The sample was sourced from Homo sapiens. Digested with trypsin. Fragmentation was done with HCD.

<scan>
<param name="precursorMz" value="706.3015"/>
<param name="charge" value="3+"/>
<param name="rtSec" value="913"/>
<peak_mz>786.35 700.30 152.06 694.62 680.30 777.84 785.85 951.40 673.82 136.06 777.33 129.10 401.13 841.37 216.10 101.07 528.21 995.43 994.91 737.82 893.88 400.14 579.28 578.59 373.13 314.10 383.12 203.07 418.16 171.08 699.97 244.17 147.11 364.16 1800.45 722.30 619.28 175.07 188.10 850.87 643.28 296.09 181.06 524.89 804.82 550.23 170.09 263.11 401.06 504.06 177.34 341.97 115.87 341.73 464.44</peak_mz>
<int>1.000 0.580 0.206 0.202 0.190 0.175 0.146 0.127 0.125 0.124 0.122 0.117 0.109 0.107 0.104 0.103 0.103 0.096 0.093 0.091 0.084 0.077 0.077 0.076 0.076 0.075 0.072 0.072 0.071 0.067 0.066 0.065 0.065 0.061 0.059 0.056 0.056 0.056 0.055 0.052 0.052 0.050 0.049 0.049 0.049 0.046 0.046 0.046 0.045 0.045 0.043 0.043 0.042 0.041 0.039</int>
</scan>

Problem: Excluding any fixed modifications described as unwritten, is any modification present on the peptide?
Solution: Yes - deamidation on N7 and carbamidomethylation on C17.

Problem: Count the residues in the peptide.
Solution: The peptide is 19 residues long.

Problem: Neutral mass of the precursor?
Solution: (m/z − 1.00728) × 3 = 2115.883 Da.

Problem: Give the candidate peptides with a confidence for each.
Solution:
1. QSDSQPN[Deamidated]SDNLSRHGEC[Carbamidomethyl]GK (98%)

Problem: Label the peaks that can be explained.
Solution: [(101.07, "a1"), (129.10, "y1-H2O"), (147.11, "y1"), (175.07, "int. SD-CO"), (188.10, "a2"), (203.07, "int. SD"), (216.10, "b2"), (314.10, "b3-NH3"), (364.16, "y3"), (400.14, "b4-H2O"), (401.13, "b4-NH3"), (418.16, "b4"), (528.21, "b5-H2O"), (550.23, "y5"), (579.28, "y10 2+"), (643.28, "b6"), (680.30, "y12 2+"), (700.30, "prec-H2O 3+"), (737.82, "y13 2+"), (777.33, "y14-H2O 2+"), (777.84, "y14-NH3 2+"), (786.35, "y14 2+"), (841.37, "y15-H2O 2+"), (893.88, "y16 2+"), (951.40, "y17 2+"), (994.91, "y18 2+")]